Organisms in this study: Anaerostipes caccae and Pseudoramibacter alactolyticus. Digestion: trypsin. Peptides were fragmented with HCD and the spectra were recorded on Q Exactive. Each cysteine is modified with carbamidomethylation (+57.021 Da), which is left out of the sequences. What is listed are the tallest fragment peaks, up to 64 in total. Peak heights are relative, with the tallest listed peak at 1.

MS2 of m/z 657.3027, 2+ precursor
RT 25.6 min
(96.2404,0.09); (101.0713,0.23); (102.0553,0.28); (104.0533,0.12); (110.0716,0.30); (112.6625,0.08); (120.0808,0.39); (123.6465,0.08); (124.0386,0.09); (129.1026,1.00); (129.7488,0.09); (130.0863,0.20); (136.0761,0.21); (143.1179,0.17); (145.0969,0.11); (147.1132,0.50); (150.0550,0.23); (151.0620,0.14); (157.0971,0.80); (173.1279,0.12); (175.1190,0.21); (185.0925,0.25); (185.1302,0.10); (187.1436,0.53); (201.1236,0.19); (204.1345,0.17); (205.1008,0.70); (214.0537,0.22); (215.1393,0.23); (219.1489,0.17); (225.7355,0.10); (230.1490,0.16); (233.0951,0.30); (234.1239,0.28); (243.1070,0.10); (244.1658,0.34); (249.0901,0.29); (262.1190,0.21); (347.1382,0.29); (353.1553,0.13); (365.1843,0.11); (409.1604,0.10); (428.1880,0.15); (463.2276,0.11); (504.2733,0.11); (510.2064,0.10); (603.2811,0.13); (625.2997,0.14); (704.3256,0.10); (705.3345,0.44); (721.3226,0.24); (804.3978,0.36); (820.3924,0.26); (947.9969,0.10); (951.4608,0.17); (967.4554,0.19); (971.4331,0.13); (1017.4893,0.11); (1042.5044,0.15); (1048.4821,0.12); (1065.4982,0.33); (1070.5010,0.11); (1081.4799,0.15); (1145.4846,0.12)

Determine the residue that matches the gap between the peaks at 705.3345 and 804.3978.
A gap of 99.0633 fits valine (V), residue mass 99.0684.

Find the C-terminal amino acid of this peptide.
K (lysine).

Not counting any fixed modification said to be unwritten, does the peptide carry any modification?
Yes. Modification entry: oxidation on M2.

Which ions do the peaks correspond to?
- 129.1026: y1-H2O
- 147.1132: y1
- 705.3345: y6
- 120.0808: immonium F
- 804.3978: y7
- 1065.4982: y9
- 249.0901: b2
- 185.0925: b2-CH4SO
- 101.0713: immonium Q
- 130.0863: y1-NH3
- 951.4608: y8
- 428.1880: int(NQNA)
- 625.2997: p-CH4SO 2+
- 104.0533: immonium M
- 1048.4821: y9-NH3
- 463.2276: y4
- 510.2064: b4

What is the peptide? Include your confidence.
1. TM(+15.99)NFVNQNAMK	probable

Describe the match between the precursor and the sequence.
The error is +0.3 ppm, given a calculated m/z of 657.3025.

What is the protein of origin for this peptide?
Glucose-6-phosphate isomerase (pgi, B0MH85, Anaerostipes caccae), residues 357 to 367.

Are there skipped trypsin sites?
Zero missed sites.